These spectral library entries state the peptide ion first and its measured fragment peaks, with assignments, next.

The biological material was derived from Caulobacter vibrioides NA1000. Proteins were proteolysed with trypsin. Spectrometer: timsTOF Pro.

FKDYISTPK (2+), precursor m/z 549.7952
  226.155;6 = y2-H2O
  229.117;4
  231.152;4
  242.111;4
  244.126;4
  244.167;12 = y2
  249.160;4
  251.099;11
  276.169;5 = b2
  279.098;4 = int. DY
  280.101;6
  284.419;4
  345.213;11 = y3
  374.175;3 = b3-NH3
  391.196;27 = b3
  392.184;14 = int. DYI
  396.230;3
  414.232;4 = y4-H2O
  415.201;3
  432.244;22 = y4
  435.189;11
  437.742;6
  443.209;5
  450.157;3
  458.745;5
  461.202;9
  462.116;3
  477.323;3
  479.217;6
  495.249;6
  505.268;3
  525.787;4
  526.264;12
  527.233;3
  534.257;5
  536.227;10
  543.276;3
  544.240;10
  545.328;22 = y5
  551.791;5
  555.316;3
  562.247;8
  579.270;4
  579.303;3
  591.291;3
  595.261;4
  607.307;4
  660.367;21
  696.342;4
  708.351;4
  708.388;30 = y6
  775.396;22
  779.391;9
  787.386;5
  823.420;100 = y7
  874.466;6
  934.488;24 = y8-NH3
  951.513;55 = y8
  953.523;4
  970.588;4
  989.495;9
  1081.571;11
  1098.586;31 = prec
  1099.610;7
Estimated confidence: 0.99

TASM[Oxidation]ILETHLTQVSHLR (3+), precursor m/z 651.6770
  199.069;5
  289.211;5
  306.113;7 = int. ASM[Oxidation]
  329.185;5 = int. TQV
  343.130;5
  347.134;5
  348.158;25 = int. SM[Oxidation]I
  367.229;6
  379.163;5
  389.146;13 = b4-H2O
  407.158;9 = b4
  421.245;6
  421.674;5
  468.055;5
  471.243;6
  474.097;5
  481.227;6
  482.248;8
  492.250;7
  502.165;5
  512.293;7 = y4
  516.964;7
  521.250;5
  523.277;5
  538.293;6
  543.970;6
  551.309;10
  565.640;7
  566.285;5
  567.318;7
  573.657;6
  596.840;9
  606.665;8
  611.347;6
  611.367;10 = y5
  618.671;5
  630.680;10
  639.808;5
  640.669;6
  645.677;6 = prec-H2O(3+)
  646.349;12
  656.324;7
  692.342;7
  722.385;7 = y6-NH3
  723.364;5
  739.426;21 = y6
  753.333;6
  757.438;5
  791.350;5
  806.422;5
  815.453;5
  831.947;5
  840.454;7
  840.476;12 = y7
  847.460;10 = y14(2+)
  858.983;10
  936.414;5
  953.534;7
  1320.708;36 = y11
  1433.791;58 = y12
  1546.877;47 = y13
  1716.938;55 = y15-CH4SO
  1780.936;100 = y15
  1873.008;16
Estimated confidence: 0.99

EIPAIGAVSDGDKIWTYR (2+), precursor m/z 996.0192
  242.148;1
  282.174;1
  297.155;2
  309.121;1
  329.183;1
  339.201;2
  340.190;3 = b3
  365.220;1
  393.210;3 = b4-H2O
  396.232;2
  411.222;3 = b4
  428.268;1 = int. KIW
  430.197;1
  468.244;3
  496.306;1
  497.276;1
  506.293;1 = b5-H2O
  509.306;3
  526.266;2
  540.283;1
  620.808;1 = y10(2+)
  625.312;5 = y4
  638.326;1
  689.364;1
  711.377;2
  718.394;1
  734.373;3 = y13(2+)
  753.439;2
  780.451;1
  782.913;1
  790.905;2 = y14(2+)
  791.411;3 = y14(2+)+i
  866.480;5 = y6
  875.057;2
  883.429;1
  953.509;1 = b10
  954.496;1
  1038.521;3
  1038.548;3 = y8
  1154.576;2
  1240.602;2 = y10
  1242.606;1
  1410.693;1 = y12
  1731.857;3 = y16-NH3
  1748.903;45 = y16
  1973.015;10
  1976.047;3
  1991.031;100 = prec
Estimated confidence: 0.99

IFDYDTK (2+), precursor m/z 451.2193
  230.149;5 = y2-H2O
  233.164;10 = a2
  235.088;3
  246.124;3
  248.158;14 = y2
  251.101;7 = int. DY-CO
  263.101;5 = int. FD
  264.121;3
  279.096;13 = int. DY
  281.162;4
  287.120;3
  318.140;3
  333.125;3
  352.150;4
  358.149;4
  363.187;42 = y3
  364.984;3
  376.180;5
  376.191;6 = b3
  390.128;5
  392.196;3
  394.124;20 = int. DYD
  395.682;5
  405.660;3
  409.218;3
  412.138;3
  437.155;3
  437.222;3
  441.184;4
  462.164;3
  470.274;3
  477.161;3
  495.176;4 = int. DYDT
  508.238;23 = y4-H2O
  511.165;3
  523.179;3
  524.179;3
  526.251;49 = y4
  532.306;4
  541.192;5 = int. FDYD
  541.255;4
  541.307;3
  546.166;3
  548.248;3
  552.245;3
  572.342;3
  597.216;3
  599.242;4
  623.266;6 = y5-H2O
  624.230;4
  633.215;3
  634.300;3
  637.339;3
  638.318;4
  639.334;17
  641.278;100 = y5
  642.243;13
  674.321;3
  687.349;3
  751.357;3
  762.414;3
  767.385;10
  769.385;7
  788.345;72 = y6
Estimated confidence: 0.99

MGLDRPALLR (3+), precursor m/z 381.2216
  237.101;4
  246.122;4
  254.126;5
  271.183;8
  272.136;4 = int. DR
  282.180;4
  285.194;6 = y5(2+)
  288.205;4 = y2
  305.236;4
  336.135;4
  354.725;5
  354.740;5
  367.235;4
  375.165;4
  385.225;5 = int. LDR
  389.194;4
  393.260;5
  397.186;4
  401.284;4
  408.178;4
  424.230;4
  426.742;6
  440.270;4
  458.769;4
  460.256;5
  472.328;8 = y4
  476.293;6
  477.304;11 = y8(2+)
  484.317;6
  492.246;4
  495.279;4
  509.348;4
  510.367;4
  524.814;5
  526.324;4
  532.819;9
  537.283;5
  569.378;100 = y5
  582.337;10
  610.326;10
  611.351;4
  621.376;5
  637.463;4
  638.394;4
  667.438;6
  678.382;4
  681.420;4
  684.400;12
  686.411;4
  692.407;4
  695.419;24
  705.400;9
  708.448;19 = y6-NH3
  723.413;22
  725.482;25 = y6
  727.490;14
  749.433;9
  799.488;4
  808.506;19
  809.486;5
  823.472;7
  825.495;7
  840.511;7 = y7
  1010.615;50 = y9
Estimated confidence: 0.99